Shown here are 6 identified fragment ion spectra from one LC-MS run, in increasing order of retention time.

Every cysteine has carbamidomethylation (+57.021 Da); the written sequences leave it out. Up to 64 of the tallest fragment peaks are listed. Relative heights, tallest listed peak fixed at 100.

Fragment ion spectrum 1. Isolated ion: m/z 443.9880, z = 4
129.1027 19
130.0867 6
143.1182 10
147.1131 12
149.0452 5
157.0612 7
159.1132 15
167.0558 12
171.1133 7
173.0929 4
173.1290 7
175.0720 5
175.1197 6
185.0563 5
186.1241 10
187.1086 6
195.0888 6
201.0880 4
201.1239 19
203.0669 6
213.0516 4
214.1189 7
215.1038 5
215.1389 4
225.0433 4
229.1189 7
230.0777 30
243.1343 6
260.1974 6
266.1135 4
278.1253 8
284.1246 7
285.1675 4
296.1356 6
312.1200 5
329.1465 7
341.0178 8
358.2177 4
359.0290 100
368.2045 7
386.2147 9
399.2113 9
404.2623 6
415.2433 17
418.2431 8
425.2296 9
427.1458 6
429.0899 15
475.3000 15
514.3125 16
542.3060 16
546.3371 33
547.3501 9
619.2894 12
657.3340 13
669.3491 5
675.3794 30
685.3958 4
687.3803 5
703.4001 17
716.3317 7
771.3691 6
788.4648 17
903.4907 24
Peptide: RAGTGVDNVDLEAATRK
Assignment confidence: secure
Alternatives: none
Modified residues: none
Precursor mass error: +2.9 ppm
Explained intensity: 35%
Backbone bonds with an ion: 12 of 16
What each peak is: 129.10 is y1-H2O, 130.09 is y1-NH3, 147.11 is y1, 285.17 is b3, 329.15 is int(VDN), 358.22 is a4, 368.20 is b4-H2O, 386.21 is b4, 404.26 is y3, 425.23 is b5-H2O, 475.30 is y4, 514.31 is a6, 542.31 is b6, 546.34 is y5, 657.33 is b7, 675.38 is y6, 771.37 is b8, 788.46 is y7, 903.49 is y8

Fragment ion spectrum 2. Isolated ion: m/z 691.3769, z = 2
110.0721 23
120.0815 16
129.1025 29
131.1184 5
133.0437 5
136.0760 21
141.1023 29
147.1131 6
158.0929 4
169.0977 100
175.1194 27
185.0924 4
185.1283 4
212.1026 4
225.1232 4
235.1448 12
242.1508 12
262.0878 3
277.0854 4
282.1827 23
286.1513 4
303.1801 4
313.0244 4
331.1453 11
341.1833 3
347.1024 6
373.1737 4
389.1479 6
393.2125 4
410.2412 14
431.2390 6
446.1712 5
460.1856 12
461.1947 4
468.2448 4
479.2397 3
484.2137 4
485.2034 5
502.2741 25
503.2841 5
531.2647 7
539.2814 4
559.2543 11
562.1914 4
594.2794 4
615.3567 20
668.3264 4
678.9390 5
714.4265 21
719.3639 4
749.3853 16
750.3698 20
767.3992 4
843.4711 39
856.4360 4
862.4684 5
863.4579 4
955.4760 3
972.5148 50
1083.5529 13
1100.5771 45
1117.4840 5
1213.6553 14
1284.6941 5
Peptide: PAIQEEVLAQQR
Assignment confidence: secure
Alternatives: none
Modified residues: none
Precursor mass error: +2.3 ppm
Explained intensity: 66%
Backbone bonds with an ion: 11 of 11
What each peak is: 141.10 is a2, 158.09 is y1-NH3, 169.10 is b2, 175.12 is y1, 185.13 is int(AI), 242.15 is int(IQ), 282.18 is b3, 286.15 is y2-NH3, 303.18 is y2, 393.21 is b4-NH3, 410.24 is b4, 431.24 is y3, 502.27 is y4, 539.28 is b5, 615.36 is y5, 668.33 is b6, 714.43 is y6, 749.39 is b7-H2O, 750.37 is b7-NH3, 767.40 is b7, 843.47 is y7, 862.47 is b8-H2O, 863.46 is b8-NH3, 972.51 is y8, 1083.55 is y9-NH3, 1100.58 is y9, 1213.66 is y10, 1284.69 is y11

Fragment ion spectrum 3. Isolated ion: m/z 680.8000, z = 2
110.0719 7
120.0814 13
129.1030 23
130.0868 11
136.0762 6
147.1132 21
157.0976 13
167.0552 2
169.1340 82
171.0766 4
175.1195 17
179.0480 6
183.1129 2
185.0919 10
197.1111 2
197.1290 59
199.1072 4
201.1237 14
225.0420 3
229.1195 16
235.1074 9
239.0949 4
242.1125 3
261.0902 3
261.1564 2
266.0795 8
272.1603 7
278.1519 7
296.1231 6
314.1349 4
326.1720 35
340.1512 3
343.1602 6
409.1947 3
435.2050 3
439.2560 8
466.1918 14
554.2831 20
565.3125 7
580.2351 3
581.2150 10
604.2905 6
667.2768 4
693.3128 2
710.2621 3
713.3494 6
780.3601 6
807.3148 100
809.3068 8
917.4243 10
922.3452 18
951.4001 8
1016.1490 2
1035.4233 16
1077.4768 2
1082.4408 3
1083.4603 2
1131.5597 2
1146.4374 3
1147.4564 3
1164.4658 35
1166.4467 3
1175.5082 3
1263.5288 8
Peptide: PVELDPEDMCR
Assignment confidence: secure
Alternatives: none
Modified residues: only the fixed ones
Precursor mass error: +4.1 ppm
Explained intensity: 62%
Backbone bonds with an ion: 9 of 10
What each peak is: 169.13 is a2, 175.12 is y1, 197.13 is b2, 201.12 is int(VE-CO), 229.12 is int(VE), 326.17 is b3, 439.26 is b4, 466.19 is y3, 554.28 is b5, 581.22 is y4, 710.26 is y5, 807.31 is y6, 922.35 is y7, 1035.42 is y8, 1164.47 is y9, 1263.53 is y10

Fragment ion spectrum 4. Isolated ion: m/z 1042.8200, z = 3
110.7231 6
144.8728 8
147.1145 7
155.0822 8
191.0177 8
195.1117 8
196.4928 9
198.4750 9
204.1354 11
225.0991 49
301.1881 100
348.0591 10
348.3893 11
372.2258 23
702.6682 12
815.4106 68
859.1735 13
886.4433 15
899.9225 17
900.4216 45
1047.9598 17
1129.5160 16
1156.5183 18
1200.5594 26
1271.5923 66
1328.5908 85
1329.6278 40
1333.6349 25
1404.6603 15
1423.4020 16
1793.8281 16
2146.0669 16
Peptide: PGTDRTEDSGLAAGPPEAAGENFAPCSVAPGK
Assignment confidence: probable
Alternatives: none
Modified residues: only the fixed ones
Precursor mass error: +0.7 ppm
Explained intensity: 66%
Backbone bonds with an ion: 13 of 31
What each peak is: 147.11 is y1, 155.08 is b2, 195.11 is int(PP), 204.14 is y2, 301.19 is y3, 372.23 is y4, 815.41 is y8, 886.44 is y9, 899.92 is y18²⁺, 1129.52 is b11, 1156.52 is b24²⁺, 1200.56 is b12, 1271.59 is b13, 1328.59 is b14, 1333.63 is y13, 1404.66 is y14, 1793.83 is b19

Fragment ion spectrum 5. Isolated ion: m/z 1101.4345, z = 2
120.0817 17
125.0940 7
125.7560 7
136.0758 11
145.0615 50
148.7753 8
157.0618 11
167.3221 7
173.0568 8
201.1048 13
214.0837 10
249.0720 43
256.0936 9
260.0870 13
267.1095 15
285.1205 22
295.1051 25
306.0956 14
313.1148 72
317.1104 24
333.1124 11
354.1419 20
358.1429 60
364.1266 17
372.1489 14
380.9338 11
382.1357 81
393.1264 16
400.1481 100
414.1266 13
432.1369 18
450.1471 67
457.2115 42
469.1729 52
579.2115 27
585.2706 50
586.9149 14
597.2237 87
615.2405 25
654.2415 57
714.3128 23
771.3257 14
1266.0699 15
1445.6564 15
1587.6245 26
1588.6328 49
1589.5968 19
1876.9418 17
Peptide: (-17.03)-QGSGSSQPMEVQEGYGFGSGDD
Assignment confidence: probable
Alternatives: none
Modified residues: cyclisation to pyroglutamate on the N-terminus
Precursor mass error: +2.4 ppm
Explained intensity: 81%
Backbone bonds with an ion: 10 of 21
What each peak is: 120.08 is immonium F, 136.08 is immonium Y, 145.06 is int(GS), 173.06 is int(GD), 249.07 is y2, 256.09 is b3, 260.09 is int(SGD), 285.12 is a4, 295.11 is b4-H2O, 306.10 is y3, 313.11 is b4, 317.11 is int(GSGD), 358.14 is int(PME), 382.14 is b5-H2O, 393.13 is y4, 400.15 is b5, 432.14 is y5-H2O, 450.15 is y5, 457.21 is int(PMEV), 469.17 is b6-H2O, 579.21 is y6-H2O, 585.27 is int(PMEVQ), 597.22 is y6, 615.24 is b7, 654.24 is y7, 714.31 is int(PMEVQE), 1587.62 is y15, 1588.63 is b16-NH3

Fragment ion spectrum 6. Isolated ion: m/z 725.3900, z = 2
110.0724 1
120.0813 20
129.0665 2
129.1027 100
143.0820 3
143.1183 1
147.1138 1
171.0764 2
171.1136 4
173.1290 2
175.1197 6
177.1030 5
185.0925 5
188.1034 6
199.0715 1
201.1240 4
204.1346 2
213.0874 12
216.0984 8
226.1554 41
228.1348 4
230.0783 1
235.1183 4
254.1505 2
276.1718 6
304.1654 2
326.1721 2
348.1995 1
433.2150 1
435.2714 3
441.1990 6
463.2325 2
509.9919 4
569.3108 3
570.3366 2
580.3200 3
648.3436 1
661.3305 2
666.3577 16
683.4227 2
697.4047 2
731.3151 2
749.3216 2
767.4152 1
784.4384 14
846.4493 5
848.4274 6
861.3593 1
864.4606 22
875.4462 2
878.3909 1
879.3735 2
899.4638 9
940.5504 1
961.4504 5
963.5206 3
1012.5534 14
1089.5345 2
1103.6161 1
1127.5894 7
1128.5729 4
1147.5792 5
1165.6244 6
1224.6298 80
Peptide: PKPDLDSYVFLR
Assignment confidence: secure
Alternatives: none
Modified residues: none
Precursor mass error: -0.6 ppm
Explained intensity: 45%
Backbone bonds with an ion: 8 of 11
What each peak is: 120.08 is immonium F, 175.12 is y1, 185.09 is int(PD-CO), 213.09 is int(PD), 226.16 is b2, 326.17 is int(PDL), 435.27 is y3, 441.20 is int(PDLD), 648.34 is b6-H2O, 697.40 is y5, 767.42 is y6-NH3, 784.44 is y6, 899.46 is y7, 1012.55 is y8, 1127.59 is y9, 1224.63 is y10

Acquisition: Species: Homo sapiens. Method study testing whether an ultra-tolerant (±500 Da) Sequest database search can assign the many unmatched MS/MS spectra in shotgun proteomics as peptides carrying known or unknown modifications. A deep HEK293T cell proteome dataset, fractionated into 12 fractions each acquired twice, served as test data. Peptide fragmentation: HCD.